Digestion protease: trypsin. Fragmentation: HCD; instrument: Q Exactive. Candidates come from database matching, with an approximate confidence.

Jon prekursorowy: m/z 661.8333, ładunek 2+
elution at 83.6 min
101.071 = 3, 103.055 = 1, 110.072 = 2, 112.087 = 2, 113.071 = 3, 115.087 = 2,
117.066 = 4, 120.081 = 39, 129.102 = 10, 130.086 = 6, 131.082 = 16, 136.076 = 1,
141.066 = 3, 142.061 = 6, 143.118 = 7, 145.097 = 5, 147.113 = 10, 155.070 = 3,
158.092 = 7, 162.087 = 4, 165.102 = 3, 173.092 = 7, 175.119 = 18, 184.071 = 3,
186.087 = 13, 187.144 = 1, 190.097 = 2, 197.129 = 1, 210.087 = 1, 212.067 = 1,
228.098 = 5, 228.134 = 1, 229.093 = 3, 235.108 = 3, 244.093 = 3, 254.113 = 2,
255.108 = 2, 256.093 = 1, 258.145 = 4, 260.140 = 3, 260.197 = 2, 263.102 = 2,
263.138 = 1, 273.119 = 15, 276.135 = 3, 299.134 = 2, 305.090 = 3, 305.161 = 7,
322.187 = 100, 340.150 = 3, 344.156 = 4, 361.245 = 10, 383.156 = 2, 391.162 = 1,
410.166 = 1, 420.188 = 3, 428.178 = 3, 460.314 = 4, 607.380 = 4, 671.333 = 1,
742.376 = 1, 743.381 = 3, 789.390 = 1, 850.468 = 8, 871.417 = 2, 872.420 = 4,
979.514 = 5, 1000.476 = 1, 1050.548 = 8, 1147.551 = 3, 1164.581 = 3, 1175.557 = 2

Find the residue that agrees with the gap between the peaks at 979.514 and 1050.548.
The gap is 71.034, which matches alanine (A), residue mass 71.037.

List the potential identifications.
[+57.0215]-TNAENEFVTIK
ID confidence: highly likely, 90%

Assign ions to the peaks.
[(120.081, "immonium F"), (129.102, "y1-H2O"), (130.086, "y1-NH3"), (131.082, "a1"), (147.113, "y1"), (255.108, "b2-H2O"), (256.093, "b2-NH3"), (260.197, "y2"), (273.119, "b2"), (344.156, "b3"), (361.245, "y3"), (391.162, "int NEF"), (460.314, "y4"), (607.380, "y5"), (850.468, "y7"), (979.514, "y8"), (1050.548, "y9"), (1164.581, "y10")]

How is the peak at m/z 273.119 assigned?
The peak at m/z 273.119 is b2: the first 2 residues (TN), charge 1+.

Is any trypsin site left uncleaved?
It has none.

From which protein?
Keratin, type II cytoskeletal 1 (KRT1, P04264), residues 278 to 288.